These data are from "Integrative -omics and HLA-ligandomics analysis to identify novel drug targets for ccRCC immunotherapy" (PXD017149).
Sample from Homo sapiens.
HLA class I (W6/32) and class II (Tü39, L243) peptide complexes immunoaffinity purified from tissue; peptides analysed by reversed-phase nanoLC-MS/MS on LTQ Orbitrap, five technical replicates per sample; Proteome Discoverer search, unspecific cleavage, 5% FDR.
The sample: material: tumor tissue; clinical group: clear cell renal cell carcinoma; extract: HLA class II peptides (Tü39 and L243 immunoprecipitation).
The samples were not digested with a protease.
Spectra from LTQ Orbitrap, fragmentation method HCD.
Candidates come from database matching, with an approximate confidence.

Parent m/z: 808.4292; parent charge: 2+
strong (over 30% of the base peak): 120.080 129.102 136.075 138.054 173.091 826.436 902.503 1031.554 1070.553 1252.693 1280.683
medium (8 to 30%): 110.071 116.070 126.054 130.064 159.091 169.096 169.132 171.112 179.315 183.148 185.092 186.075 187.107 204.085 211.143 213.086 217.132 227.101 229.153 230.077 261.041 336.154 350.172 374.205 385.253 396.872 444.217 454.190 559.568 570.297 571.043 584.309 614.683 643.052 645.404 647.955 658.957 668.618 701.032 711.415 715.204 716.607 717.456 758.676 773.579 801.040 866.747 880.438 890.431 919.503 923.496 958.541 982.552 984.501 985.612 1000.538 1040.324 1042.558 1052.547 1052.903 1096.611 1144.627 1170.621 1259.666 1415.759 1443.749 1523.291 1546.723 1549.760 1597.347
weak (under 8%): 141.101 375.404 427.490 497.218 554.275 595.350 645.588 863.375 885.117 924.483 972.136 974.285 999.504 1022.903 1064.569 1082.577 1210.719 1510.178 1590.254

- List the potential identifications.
  EIRLAQDPFPLYPG - 0.99

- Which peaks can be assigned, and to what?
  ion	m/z
y2	173.091
immonium Y	136.075
b9	1070.553
b7	826.436
immonium F	120.080
a11	1252.693
b11	1280.683
a12	1415.759
a9	1042.558
b12	1443.749
b10^2	584.309
b6	711.415
internal-PLY	374.205
y3	336.154
b9-H2O	1052.547
b8	923.496

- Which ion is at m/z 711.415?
  Assignment for m/z 711.415: b6, i.e. the first 6 residues (EIRLAQ), charge 1+.

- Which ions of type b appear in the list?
  b6, b7, b8, b9, b10, b11 and b12.